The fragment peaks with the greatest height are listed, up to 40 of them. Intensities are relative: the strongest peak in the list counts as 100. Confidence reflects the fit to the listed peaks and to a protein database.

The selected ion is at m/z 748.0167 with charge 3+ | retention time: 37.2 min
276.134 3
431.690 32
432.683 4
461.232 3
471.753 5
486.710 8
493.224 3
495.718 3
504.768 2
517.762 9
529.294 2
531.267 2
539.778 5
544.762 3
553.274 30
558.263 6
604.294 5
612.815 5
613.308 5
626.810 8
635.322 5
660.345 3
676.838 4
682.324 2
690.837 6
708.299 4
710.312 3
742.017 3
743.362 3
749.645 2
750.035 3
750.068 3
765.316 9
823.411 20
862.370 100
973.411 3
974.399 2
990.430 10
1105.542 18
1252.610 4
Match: VFYHLYPNAFQPGSEMDAR 90%
Mods: none; Chemical formula: C103H144N26O29S; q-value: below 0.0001; Precursor neutral mass: 2241.028 Da
Fragment assignments: 276.134 is FQ internal, 431.690 is y8 2+, 486.710 is y9-H2O 2+, 495.718 is y9 2+, 517.762 is b8 2+, 544.762 is b9-NH3 2+, 553.274 is b9 2+, 558.263 is PNAFQ internal, 626.810 is b10 2+, 660.345 is b5, 682.324 is b11-NH3 2+, 690.837 is b11 2+, 708.299 is y6, 710.312 is y13 2+, 742.017 is precursor-H2O 3+, 765.316 is y7, 823.411 is b6, 862.370 is y8, 973.411 is y9-NH3, 990.430 is y9, 1105.542 is b9, 1252.610 is b10

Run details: Species sampled: Flavobacterium sp. F52. Experimental condition: material: whole cells; medium: minimal A medium with glucose. Peptides were generated by digestion with trypsin. The instrument in this experiment was Orbitrap Fusion.